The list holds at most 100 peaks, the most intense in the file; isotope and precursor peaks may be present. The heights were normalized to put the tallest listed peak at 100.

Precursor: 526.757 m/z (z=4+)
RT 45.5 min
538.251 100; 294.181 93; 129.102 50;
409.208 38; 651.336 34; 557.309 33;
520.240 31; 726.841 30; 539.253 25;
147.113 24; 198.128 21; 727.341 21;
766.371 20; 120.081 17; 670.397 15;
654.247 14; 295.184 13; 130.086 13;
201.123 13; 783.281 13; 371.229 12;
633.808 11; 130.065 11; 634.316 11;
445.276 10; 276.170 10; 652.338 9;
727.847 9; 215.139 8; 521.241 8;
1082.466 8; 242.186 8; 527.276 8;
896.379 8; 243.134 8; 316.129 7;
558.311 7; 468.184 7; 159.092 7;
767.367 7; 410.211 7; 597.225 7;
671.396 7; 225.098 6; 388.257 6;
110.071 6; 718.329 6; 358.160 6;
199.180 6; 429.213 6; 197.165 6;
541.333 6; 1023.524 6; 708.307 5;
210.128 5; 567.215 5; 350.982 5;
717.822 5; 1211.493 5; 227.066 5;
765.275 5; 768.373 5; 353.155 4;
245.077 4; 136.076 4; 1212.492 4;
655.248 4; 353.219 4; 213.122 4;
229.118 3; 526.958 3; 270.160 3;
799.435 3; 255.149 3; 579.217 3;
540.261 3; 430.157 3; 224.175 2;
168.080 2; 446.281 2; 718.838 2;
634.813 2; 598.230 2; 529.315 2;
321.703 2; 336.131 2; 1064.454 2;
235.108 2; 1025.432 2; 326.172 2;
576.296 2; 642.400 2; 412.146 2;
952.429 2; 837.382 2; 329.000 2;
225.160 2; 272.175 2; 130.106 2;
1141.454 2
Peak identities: y1 147.113 | y2 294.181 | y3 409.208 | y4 538.251 | y5 651.336 | y5 2+ 326.172 | y6 766.371 | y8 952.429 | b2 242.186 | b3 371.229 | b4 557.309 | b5 670.397 | b6 799.435 | b8 1023.524 | b9 2+ 576.296 | b10 2+ 633.808 | b12 2+ 726.841 | y1-H2O 129.102 | y1-NH3 130.086 | y2-H2O 276.170 | y4-H2O 520.240 | y12-H2O 2+ 708.307 | b2-H2O 224.175 | b2-NH3 225.160 | b3-H2O 353.219 | b12-NH3 2+ 718.329 | a4 529.315 | a5 642.400 | internal-DI-CO 201.123 | internal-IE-CO 215.139 | internal-SH 225.098 | internal-ED-H2O 227.066 | internal-DI 229.118 | internal-IE 243.134 | internal-ED 245.077 | internal-EW 316.129 | internal-SHQ 353.155 | internal-DIE 358.160 | internal-IEW 429.213 | internal-QDAD 430.157 | internal-SHQD 468.184 | imm(H) 110.071 | imm(F) 120.081 | imm(W) 159.092 | y1-H2O 13C 130.106 | y2 13C 295.184 | y3 13C 410.211 | y4-H2O 13C 521.241 | y4 13C 539.253 | y4 13C2 540.261 | b4 13C 558.311 | y5 13C 652.338 | b5 13C 671.396 | b12 2+ 13C 727.341 | b12 2+ 13C2 727.847
Leading candidate: KIEWLESHQDADIEDFK at M+1
Probability: 90%
Not ruled out: none in contention
PTMs: none
Chemical formula: C94H139N23O32
Monoisotopic mass: 2101.9956 Da
Intensity explained: 77%
Bonds covered: 14 of 16
Protein's organism: Homo sapiens
Order taken from the database: K1-I2, S7-H8

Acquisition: Sample source (organism): Homo sapiens. Ion dissociation was performed by HCD.